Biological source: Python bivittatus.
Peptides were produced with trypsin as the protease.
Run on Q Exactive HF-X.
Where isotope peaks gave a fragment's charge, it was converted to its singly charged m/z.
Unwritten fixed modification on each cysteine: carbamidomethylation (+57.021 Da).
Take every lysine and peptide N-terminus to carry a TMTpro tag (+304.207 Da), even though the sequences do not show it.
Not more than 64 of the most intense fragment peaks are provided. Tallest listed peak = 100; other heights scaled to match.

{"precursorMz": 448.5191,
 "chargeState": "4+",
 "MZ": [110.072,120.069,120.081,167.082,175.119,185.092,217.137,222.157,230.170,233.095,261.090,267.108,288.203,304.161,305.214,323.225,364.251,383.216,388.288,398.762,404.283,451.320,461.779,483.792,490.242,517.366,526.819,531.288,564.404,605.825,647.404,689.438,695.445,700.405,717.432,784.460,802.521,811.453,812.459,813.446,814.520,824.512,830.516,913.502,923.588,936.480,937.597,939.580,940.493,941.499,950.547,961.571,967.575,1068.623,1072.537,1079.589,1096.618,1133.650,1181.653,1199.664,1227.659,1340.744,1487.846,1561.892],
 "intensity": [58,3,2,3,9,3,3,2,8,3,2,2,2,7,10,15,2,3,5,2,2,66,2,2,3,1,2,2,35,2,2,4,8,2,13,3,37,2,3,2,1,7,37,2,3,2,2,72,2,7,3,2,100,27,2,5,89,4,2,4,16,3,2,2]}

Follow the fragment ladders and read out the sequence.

The precursor sits at m/z 448.5191 with charge 4+, so the neutral mass is 1790.047 Da.

For the y series, read from the C-terminus and start from water plus a proton (19.018):
y1 451.320: +432.302 = K(+304.21)
y2 564.404: +113.084 = L/I
y3 695.445: +131.041 = M
End of the y ladder to MH+: 1095.61 = an unread stretch

Reading from the N-terminal end, the b series starts at a proton (1.007):
b(n) 717.432: +716.425 = an unread stretch
b(n) 830.516: +113.084 = L/I
b(n) 967.575: +137.059 = H
b(n) 1096.618: +129.043 = E
b(n) 1227.659: +131.041 = M
b(n) 1340.744: +113.085 = L/I
Remainder from the last b ion to MH+ minus water: 432.30 = K(+304.21)

From these steps alone: [gap 716.425]LHEMLK. L stands for leucine or isoleucine, which have the same mass.

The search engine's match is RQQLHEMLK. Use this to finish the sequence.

[TMTpro]-RQQ weighs 716.425, for the gap of 716.425.
Its calculated mass is 1790.048 Da, and the precursor gives 1790.047.

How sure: 99%
Peak annotations:
y1: 451.320
y2: 564.404
y3: 695.445
b3: 717.432
b4: 830.516
b5: 967.575
b6: 1096.618
b7: 1227.659
b8: 1340.744
b3-NH3: 700.405
b5-NH3: 950.547
b6-NH3: 1079.589
b7-NH3²⁺: 605.825
a3: 689.438
a4: 802.521
a5: 939.580
a6: 1068.623
a7: 1199.664
int(EM-CO): 233.095
int(EM): 261.090
int(HE): 267.108
imm(H): 110.072
tag ion: 305.214